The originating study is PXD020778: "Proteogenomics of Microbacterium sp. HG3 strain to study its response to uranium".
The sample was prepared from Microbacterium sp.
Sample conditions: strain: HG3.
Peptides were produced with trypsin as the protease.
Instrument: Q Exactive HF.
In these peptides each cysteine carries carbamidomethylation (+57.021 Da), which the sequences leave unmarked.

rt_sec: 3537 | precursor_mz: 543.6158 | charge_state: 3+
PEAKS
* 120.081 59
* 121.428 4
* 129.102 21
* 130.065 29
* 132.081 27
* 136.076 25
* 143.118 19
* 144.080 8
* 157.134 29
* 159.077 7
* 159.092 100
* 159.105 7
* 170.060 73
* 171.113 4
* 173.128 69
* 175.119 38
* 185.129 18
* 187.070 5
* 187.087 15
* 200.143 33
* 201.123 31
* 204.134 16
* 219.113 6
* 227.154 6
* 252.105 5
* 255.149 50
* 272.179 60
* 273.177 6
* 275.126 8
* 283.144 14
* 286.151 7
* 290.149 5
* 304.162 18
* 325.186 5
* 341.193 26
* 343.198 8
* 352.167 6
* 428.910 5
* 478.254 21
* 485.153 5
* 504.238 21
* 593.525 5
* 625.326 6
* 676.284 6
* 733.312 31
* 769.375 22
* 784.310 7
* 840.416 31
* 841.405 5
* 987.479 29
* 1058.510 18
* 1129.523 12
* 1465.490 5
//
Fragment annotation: y2 +GK = 204.134, y3 +H = 341.193, y4 +H = 478.254, y6 +YQ = 769.375, y7 +A = 840.416, y8 +F = 987.479, y9 +A = 1058.510, y1-H2O = 129.102, a2 = 272.179, int. AAF = 290.149, int. SIAA = 343.198, imm(F) = 120.081, imm(Y) = 136.076, imm(W) = 159.092
Assignment: WLSIAAFAYQHHGK, 99%
PTMs: none
Theoretical neutral mass: 1627.8259 Da
Intensity explained: 40%
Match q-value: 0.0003
Source protein: Uncharacterized protein (NMQ05_03870, A0ACD4B8X1)
Location: 109-122